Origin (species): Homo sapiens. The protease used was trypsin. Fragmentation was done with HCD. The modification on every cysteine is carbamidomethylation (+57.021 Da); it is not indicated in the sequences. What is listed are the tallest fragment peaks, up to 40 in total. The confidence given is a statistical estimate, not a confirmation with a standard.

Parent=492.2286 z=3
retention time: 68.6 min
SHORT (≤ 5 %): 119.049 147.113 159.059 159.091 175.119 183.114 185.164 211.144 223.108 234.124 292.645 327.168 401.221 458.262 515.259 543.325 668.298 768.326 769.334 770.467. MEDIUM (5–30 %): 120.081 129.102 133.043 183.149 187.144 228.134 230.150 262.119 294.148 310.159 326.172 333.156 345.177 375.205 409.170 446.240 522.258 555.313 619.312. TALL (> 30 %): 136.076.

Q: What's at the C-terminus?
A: K, that is, lysine.

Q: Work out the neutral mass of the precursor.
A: A neutral mass of 1473.664 Da follows from (m/z − 1.00728) × 3.

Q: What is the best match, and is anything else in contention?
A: INFACSYPLDM(ox)K (99%)

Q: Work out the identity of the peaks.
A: 120.081 imm(F) | 129.102 y1-H2O | 133.043 imm(C(cam)) | 136.076 imm(Y) | 147.113 y1 | 183.149 internal-PL-CO | 211.144 internal-PL | 228.134 b2 | 230.150 y2-CH4SO | 234.124 internal-NF-CO | 262.119 internal-NF | 294.148 y2 | 310.159 y5++ | 326.172 internal-PLD | 333.156 internal-NFA | 345.177 y3-CH4SO | 375.205 b3 | 409.170 y3 | 446.240 b4 | 458.262 y4-CH4SO | 522.258 y4 | 555.313 y5-CH4SO | 619.312 y5

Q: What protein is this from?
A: Uromodulin (UMOD, P07911), residues 421 to 432.